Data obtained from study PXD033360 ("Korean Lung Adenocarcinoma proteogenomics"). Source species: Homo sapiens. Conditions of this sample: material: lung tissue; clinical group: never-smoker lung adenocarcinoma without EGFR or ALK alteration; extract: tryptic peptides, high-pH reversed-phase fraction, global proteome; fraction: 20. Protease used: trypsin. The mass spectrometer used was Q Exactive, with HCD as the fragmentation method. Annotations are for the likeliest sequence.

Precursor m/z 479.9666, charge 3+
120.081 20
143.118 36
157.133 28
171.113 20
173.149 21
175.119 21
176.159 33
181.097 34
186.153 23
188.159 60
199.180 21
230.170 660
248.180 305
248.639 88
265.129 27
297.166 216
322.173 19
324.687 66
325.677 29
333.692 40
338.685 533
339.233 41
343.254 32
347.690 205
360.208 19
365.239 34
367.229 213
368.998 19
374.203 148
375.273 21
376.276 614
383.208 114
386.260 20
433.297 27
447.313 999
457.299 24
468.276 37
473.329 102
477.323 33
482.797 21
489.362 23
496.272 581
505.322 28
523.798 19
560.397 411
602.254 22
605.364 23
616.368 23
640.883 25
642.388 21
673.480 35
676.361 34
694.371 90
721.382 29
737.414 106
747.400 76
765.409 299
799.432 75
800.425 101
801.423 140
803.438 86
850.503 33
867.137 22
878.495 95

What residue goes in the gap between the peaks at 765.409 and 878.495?
Between the peaks lies a gap of 113.086, matching leucine or isoleucine (L/I), for which the residue mass is 113.084.

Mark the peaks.
376.276 y1; 447.313 y2; 560.397 y3; 673.480 y4; 367.229 b1; 496.272 b2; 248.639 b2++; 297.166 b3++; 694.371 b4; 347.690 b4++; 765.409 b5; 383.208 b5++; 878.495 b6; 676.361 b4-H2O; 338.685 b4-H2O++; 747.400 b5-H2O; 374.203 b5-H2O++; 339.233 a1; 468.276 a2; 737.414 a5; 850.503 a6; 230.170 whole tag

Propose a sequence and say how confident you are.
[+229.1629]-HQ[+0.9840]PTAIIAK[+229.1629]
Reliability: 0.99
Next best: none close

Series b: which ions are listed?
b1, b2, b3, b4, b5 and b6.